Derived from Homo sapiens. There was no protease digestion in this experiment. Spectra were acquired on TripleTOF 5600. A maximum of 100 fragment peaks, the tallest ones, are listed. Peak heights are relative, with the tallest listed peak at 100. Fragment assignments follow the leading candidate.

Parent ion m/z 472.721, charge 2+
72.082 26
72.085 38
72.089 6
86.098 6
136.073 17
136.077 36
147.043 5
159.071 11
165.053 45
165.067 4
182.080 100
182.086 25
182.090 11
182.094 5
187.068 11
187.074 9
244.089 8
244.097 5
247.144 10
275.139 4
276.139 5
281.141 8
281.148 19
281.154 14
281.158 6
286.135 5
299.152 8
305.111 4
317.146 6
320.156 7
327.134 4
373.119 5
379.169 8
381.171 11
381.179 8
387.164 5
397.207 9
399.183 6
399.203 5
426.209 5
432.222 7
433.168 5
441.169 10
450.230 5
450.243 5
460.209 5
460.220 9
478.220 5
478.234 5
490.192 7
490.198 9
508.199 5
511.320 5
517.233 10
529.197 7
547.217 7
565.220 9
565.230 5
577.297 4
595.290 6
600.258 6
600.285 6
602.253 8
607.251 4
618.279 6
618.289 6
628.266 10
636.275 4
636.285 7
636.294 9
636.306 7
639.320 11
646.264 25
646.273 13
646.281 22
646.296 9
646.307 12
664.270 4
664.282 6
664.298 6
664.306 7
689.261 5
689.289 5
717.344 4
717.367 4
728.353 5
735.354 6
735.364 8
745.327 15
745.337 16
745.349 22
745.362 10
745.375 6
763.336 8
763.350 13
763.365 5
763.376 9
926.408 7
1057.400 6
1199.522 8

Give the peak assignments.
y1 +Y at 182.080, y2 +V at 281.148, y5 +YGV at 600.285, b2 +GE at 187.074, b3 +G at 244.089, b5 +TY at 508.199, b6 +G at 565.230, b7 +V at 664.298, b8 +V at 763.365, b4-H2O at 327.134, b5-H2O at 490.192, b6-H2O at 547.217, b7-H2O at 646.281, b8-H2O at 745.349, a2 at 159.071, a7 at 636.294, a8 at 735.364, internal YGV at 320.156, imm(V) at 72.082, imm(Y) at 136.077

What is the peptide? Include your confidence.
GEGTYGVVY
Estimated confidence: confident, 99%

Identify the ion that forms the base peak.
The identity of the m/z 182.080 peak is y1: the last residue (Y), charge 1+.

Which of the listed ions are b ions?
b2, b3, b5, b6, b7 and b8.